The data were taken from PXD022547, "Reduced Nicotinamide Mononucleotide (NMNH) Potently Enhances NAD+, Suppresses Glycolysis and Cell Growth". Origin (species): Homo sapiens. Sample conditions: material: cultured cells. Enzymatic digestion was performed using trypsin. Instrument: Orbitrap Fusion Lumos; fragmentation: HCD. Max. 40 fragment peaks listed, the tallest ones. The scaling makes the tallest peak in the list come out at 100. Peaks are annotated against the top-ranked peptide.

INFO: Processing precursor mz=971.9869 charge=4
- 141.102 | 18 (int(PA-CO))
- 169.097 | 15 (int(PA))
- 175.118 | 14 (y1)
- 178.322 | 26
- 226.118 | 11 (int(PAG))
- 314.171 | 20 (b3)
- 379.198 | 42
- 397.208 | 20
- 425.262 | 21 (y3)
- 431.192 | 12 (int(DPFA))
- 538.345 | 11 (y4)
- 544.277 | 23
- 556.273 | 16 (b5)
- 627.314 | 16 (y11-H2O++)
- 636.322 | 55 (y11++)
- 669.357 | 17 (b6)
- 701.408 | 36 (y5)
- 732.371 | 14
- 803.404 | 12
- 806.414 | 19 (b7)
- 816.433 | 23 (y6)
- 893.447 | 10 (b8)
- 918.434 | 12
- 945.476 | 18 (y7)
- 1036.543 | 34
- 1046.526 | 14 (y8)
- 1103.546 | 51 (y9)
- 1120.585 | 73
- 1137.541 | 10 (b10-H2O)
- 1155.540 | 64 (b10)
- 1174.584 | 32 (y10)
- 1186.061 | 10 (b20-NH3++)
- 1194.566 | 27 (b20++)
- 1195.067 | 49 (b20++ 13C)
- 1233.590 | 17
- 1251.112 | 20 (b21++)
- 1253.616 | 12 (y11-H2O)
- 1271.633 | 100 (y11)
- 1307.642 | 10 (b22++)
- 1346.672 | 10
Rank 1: (ac)-SAIQNLHSFDPFADASK(tmt)GDDLLPAGTEDYIHIR (confidence 0.99)
Mods: acetylation on the N-terminus and a TMT 6/10/11-plex tag on K17
Formula: C170[13C]4H263N44[15N]O56
Calculated monoisotopic mass: 3883.9220 Da
Backbone bonds with an ion: 18 of 32
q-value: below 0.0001
Organism: Homo sapiens
Observed mass: 3883.918 Da